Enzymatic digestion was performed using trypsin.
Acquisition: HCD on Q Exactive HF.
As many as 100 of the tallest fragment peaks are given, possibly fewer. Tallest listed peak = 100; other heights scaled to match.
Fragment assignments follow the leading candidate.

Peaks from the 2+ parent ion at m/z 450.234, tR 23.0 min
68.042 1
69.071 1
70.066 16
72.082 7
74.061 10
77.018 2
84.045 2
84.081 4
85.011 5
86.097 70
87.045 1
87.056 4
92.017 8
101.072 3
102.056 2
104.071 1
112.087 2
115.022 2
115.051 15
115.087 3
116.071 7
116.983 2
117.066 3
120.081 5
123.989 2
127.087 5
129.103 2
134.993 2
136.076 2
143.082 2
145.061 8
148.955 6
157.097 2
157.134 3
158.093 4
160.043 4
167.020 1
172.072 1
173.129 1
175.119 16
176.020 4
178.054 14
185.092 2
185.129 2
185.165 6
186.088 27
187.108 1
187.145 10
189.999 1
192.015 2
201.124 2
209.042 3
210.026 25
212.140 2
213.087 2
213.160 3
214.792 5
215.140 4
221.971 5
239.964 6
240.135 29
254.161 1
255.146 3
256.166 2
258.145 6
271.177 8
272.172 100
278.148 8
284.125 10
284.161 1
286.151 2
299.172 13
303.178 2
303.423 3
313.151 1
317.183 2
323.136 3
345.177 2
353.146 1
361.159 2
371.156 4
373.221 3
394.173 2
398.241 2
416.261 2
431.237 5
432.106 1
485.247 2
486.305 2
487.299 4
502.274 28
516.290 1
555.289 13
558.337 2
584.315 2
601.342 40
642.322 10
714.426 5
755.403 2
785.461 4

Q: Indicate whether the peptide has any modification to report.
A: Yes; carbamylation on the N-terminus.

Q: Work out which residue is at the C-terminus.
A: Arginine, written R.

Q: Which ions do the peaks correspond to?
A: y1 +R = 175.12, y2 +P = 272.17, y5 +PAD = 555.29, y5++ = 278.15, y6 +S = 642.32, y7 +L = 755.40, b1 +(+43.01)-T = 145.06, b2 +L = 258.15, b3 +S = 345.18, y1-NH3 = 158.09, y2-H2O = 254.16, y2-NH3 = 255.15, y6-NH3++ = 313.15, b2-H2O = 240.14, a1 = 117.07, a3 = 317.18, SP-CO internal = 157.10, LS-CO internal = 173.13, SP internal = 185.09, LS internal = 201.12, DP internal = 213.09, PAD internal = 284.13, SPAD internal = 371.16, imm(P) = 70.07, imm(T) = 74.06, imm(L/I) = 86.10, imm(R-NH3) = 112.09

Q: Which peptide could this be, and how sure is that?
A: (+43.01)-TLSPADPR
ID confidence: good